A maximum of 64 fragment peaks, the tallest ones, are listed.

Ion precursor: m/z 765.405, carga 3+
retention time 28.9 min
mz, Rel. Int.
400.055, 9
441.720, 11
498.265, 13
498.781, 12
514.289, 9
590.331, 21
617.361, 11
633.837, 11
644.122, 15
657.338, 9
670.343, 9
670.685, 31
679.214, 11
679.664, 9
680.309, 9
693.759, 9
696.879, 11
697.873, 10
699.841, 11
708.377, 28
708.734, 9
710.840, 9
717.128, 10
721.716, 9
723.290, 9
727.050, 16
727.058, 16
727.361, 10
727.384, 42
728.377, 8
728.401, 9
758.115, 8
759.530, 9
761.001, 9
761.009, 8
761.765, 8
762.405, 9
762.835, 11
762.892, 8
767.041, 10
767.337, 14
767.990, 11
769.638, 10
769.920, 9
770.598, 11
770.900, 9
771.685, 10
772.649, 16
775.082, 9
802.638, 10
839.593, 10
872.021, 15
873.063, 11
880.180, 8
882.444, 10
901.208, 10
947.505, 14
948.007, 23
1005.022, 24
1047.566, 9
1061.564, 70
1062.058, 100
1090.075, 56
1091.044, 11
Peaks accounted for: 441.720: b8^2, 498.265: b9^2, 514.289: y5, 590.331: b11^2, 633.837: b12^2, 697.873: b13^2, 762.405: b14^2, 882.444: b8, 947.505: b17^2, 948.007: b17^2 iso1, 1005.022: b18^2, 1061.564: b19^2, 1062.058: b19^2 iso1, 1090.075: b20^2
Ranked matches:
1. KPREDGAQLLASQEKELDLGP - 99%
Molecular formula: C98H164N28O35 | Monoisotopic mass: 2293.1914 Da | Explained intensity: 39% | Backbone bonds with an ion: 11 of 20 | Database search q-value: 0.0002 | Protein match: Large ribosomal subunit protein mL65 (Mrps30, Q9D0G0) | Measured neutral mass: 2293.193 Da

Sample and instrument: Source organism: Mus musculus. Sample conditions: material: liver; extract: endogenous peptide extract. Digestion protocol: none (no protease). Acquisition was done on timsTOF HT.